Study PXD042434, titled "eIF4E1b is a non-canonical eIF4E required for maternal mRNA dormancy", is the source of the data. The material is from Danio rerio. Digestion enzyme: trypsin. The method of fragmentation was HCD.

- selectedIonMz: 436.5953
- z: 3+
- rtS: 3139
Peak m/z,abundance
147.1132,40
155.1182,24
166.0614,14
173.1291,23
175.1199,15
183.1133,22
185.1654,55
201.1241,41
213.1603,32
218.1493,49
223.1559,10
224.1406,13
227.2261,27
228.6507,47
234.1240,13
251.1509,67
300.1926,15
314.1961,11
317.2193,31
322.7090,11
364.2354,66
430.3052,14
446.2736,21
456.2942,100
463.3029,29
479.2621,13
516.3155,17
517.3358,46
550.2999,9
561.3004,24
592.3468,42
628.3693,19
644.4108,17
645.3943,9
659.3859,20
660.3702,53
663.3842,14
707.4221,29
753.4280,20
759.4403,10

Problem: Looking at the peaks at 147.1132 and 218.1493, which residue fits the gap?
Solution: Observed difference: 71.0361. Matching residue: alanine (A). Residue mass: 71.0371.

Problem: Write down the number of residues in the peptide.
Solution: 12 amino acid residues.

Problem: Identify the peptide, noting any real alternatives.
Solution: IHLVEAQSLVAK
Reliability: 99%

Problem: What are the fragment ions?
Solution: 147.1132 y1 | 185.1654 internal LV-CO | 201.1241 y2-NH3 | 213.1603 internal LV | 218.1493 y2 | 223.1559 a2 | 251.1509 b2 | 300.1926 y3-NH3 | 314.1961 y6-H2O++ | 317.2193 y3 | 364.2354 b3 | 430.3052 y4 | 463.3029 b4 | 479.2621 internal HLVE | 517.3358 y5 | 592.3468 b5 | 628.3693 y6-NH3 | 645.3943 y6 | 663.3842 b6

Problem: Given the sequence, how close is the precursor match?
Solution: The theoretical m/z is 436.5942, which gives an error of +2.4 ppm.

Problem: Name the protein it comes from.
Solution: Extended synaptotagmin-1 isoform X1 (esyt1a, A0A8N7T801), residues 639 to 650.

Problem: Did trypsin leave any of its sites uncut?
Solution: None present.